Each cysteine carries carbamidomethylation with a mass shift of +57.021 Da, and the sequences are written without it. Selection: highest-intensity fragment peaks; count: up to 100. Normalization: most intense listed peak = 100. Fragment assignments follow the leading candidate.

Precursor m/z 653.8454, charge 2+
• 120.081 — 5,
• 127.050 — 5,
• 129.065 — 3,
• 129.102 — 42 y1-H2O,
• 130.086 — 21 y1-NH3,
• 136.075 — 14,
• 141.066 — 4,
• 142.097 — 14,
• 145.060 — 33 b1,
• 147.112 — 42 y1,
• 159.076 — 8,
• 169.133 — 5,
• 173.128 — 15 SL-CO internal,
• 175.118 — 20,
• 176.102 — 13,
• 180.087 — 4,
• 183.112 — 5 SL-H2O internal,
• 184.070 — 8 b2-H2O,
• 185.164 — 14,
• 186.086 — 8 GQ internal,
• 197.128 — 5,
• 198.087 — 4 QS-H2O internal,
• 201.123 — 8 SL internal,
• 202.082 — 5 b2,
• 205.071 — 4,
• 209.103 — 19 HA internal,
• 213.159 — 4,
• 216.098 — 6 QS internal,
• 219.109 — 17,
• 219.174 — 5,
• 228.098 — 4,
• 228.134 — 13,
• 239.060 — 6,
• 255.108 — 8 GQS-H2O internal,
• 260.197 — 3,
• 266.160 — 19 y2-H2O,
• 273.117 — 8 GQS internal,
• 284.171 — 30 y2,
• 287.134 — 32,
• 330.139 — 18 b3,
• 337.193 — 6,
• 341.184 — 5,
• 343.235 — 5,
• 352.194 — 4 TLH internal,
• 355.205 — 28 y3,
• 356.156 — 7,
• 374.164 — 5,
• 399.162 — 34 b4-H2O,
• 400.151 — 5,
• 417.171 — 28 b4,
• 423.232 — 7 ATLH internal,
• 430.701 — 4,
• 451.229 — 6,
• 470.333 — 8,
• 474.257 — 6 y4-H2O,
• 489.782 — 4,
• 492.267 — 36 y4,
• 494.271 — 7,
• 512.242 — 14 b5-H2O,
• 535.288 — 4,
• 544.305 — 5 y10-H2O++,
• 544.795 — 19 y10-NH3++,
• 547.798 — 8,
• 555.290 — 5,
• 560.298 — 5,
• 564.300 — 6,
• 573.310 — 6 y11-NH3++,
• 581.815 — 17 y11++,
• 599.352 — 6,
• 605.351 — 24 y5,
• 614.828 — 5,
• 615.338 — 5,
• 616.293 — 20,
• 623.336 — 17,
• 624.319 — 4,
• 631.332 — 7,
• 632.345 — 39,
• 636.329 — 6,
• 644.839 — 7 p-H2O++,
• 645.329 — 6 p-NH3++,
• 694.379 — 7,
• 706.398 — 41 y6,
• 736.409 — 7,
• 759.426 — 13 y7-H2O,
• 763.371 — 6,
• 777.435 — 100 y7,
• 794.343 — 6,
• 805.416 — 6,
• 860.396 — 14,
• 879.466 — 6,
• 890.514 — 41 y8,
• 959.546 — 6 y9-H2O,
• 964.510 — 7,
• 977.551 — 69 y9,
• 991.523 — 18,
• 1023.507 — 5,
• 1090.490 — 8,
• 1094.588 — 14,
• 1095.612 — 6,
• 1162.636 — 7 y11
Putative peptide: (+43.01)-TGQSLATLHAHK 99%
PTMs: carbamylation on the N-terminus
Share of listed intensity explained: 62%
Protein match: pre-mRNA 3' end processing protein WDR33 (WDR33, Q9C0J8)
Position in protein: 277-288
Measured neutral mass: 1305.676 Da
Order not fixed by the main ion series: none

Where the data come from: Sampled organism(s): Homo sapiens. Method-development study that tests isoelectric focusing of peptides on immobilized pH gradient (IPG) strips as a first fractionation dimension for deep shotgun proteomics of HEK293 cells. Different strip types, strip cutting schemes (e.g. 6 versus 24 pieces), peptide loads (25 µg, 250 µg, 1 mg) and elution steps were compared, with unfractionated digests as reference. Recorded for this sample: run type: fraction series; strain: HEK293; material: cells; dose: 1 mg peptide; fraction: 06. The proteins were cleaved with trypsin. Frag. method: HCD.